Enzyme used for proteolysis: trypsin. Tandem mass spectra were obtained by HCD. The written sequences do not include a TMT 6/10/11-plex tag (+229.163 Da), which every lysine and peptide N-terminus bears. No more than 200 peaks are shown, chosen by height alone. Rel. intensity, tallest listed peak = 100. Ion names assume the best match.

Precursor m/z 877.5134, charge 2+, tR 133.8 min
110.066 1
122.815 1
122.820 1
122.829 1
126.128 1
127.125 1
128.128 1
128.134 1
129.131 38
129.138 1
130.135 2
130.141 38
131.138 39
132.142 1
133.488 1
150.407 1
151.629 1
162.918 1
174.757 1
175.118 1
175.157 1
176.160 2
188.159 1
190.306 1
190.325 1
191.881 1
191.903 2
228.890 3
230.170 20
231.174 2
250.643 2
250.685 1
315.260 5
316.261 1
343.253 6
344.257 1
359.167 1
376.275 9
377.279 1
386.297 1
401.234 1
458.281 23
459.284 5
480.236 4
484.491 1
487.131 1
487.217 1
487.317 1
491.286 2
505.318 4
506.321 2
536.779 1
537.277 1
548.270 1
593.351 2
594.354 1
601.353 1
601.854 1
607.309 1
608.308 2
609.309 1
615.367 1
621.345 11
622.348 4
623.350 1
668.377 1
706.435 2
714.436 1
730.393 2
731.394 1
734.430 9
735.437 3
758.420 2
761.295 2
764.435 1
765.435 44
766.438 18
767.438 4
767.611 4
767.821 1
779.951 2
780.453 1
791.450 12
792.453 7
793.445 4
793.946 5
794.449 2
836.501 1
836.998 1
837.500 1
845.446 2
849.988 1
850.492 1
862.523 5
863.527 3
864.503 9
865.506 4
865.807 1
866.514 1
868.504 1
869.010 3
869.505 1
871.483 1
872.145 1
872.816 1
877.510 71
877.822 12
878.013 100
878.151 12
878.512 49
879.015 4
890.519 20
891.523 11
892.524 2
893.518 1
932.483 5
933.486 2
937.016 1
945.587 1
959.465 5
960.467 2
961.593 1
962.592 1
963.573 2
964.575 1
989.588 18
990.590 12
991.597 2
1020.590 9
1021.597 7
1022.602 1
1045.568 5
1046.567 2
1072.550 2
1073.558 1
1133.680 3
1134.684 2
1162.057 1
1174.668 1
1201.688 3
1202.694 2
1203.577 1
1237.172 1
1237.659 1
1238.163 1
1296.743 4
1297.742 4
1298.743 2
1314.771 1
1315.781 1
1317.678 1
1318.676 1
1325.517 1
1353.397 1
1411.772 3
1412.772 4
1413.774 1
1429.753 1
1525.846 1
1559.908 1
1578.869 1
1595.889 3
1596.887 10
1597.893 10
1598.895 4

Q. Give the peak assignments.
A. reporter ion = 126.128, reporter ion = 127.125, reporter ion = 128.128, reporter ion = 128.134, reporter ion = 129.131, reporter ion = 129.138, reporter ion = 130.135, reporter ion = 130.141, reporter ion = 131.138, reporter ion iso1 = 132.142, tag ion = 230.170, tag ion iso1 = 231.174, a1 = 315.260, a1 iso1 = 316.261, b1 = 343.253, b1 iso1 = 344.257, y1 = 376.275, y1 iso1 = 377.279, b2 = 458.281, b2 iso1 = 459.284, y2 = 505.318, y2 iso1 = 506.321, a3 = 593.351, a3 iso1 = 594.354, b3 = 621.345, b3 iso1 = 622.348, b3 iso2 = 623.350, y3 = 668.377, a4 = 706.435, b4 = 734.430, b4 iso1 = 735.437, y4 = 765.435, y4 iso1 = 766.438, y4 iso2 = 767.438, b5 = 791.450, b5 iso1 = 792.453, a6 = 862.523, a6 iso1 = 863.527, y5 = 864.503, y5 iso1 = 865.506, y5 iso2 = 866.514, prec-H2O²⁺ = 868.504, prec²⁺ = 877.510, prec²⁺ iso1 = 878.013, prec²⁺ iso2 = 878.512, prec²⁺ iso3 = 879.015, b6 = 890.519, b6 iso1 = 891.523, b6 iso2 = 892.524, a7 = 961.593, a7 iso1 = 962.592, y6 = 963.573, y6 iso1 = 964.575, b7 = 989.588, b7 iso1 = 990.590, b7 iso2 = 991.597, y7 = 1020.590, y7 iso1 = 1021.597, y7 iso2 = 1022.602, y8 = 1133.680, y8 iso1 = 1134.684, y9 = 1296.743, y9 iso1 = 1297.742, y9 iso2 = 1298.743, y10 = 1411.772, y10 iso1 = 1412.772, y10 iso2 = 1413.774

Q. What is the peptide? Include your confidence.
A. IDYLGVVPYEK
P(correct): 99%

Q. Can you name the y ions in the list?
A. y1, y2, y3, y4, y5, y6, y7, y8, y9 and y10.

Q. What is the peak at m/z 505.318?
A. What appears at m/z 505.318 is y2, namely the last 2 residues (EK), charge 1+.